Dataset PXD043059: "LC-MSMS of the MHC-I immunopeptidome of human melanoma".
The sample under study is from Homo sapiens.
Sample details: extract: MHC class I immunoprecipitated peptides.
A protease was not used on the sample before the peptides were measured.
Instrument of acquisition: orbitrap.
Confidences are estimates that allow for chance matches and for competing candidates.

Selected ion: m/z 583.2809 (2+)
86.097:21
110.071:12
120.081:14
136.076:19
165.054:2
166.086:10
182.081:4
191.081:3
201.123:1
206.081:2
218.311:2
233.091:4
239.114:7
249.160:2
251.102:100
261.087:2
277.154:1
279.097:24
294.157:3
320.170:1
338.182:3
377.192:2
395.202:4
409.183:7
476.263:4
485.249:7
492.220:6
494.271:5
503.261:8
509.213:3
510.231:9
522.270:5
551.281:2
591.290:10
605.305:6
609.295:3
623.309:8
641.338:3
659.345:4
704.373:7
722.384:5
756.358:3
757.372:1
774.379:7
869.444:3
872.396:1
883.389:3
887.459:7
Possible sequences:
1. DYLDGVHTVF - 99%
Theoretical neutral mass: 1164.5451 Da; Error: +1.8 ppm; Bond coverage: 5 of 9; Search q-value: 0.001; Species: Homo sapiens; Neutral mass: 1164.547 Da
Fragment matches:
y(1)	166.086
y(4)	503.261
y(6)	659.345
y(7)	774.379
y(8)	887.459
b(2)	279.097
y(4)-H2O	485.249
y(6)-H2O	641.338
y(7)-H2O	756.358
y(8)-H2O	869.444
b(2)-H2O	261.087
b(8)-H2O	883.389
a(2)	251.102
internal TV	201.123
internal HT	239.114
internal YL-CO	249.160
internal YL	277.154
internal GVH	294.157
internal VHT-H2O	320.170
internal VHT	338.182
internal GVHT	395.202
internal DGVH	409.183
L/I immonium	86.097
H immonium	110.071
F immonium	120.081
Y immonium	136.076